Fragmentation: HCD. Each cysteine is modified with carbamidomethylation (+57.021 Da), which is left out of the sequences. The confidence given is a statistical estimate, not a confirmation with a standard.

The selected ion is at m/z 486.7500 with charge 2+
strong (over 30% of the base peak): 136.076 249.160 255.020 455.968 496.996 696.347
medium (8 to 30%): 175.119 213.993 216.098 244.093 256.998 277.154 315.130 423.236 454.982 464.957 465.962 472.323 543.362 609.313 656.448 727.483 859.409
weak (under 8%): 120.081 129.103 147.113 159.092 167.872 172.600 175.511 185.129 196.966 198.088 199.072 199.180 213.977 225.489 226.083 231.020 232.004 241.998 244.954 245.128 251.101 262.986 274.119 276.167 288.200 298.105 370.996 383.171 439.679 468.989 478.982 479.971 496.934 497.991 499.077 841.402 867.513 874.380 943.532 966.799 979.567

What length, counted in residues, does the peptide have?
The peptide has 7 residues.

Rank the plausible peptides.
IYSWFTR (99%)

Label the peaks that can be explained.
  175.119 y1
  276.167 y2
  423.236 y3
  609.313 y4
  696.347 y5
  859.409 y6
  277.154 b2
  841.402 y6-H2O
  249.160 a2
  251.101 internal YS
  274.119 internal SW
  120.081 imm F
  136.076 imm Y
  159.092 imm W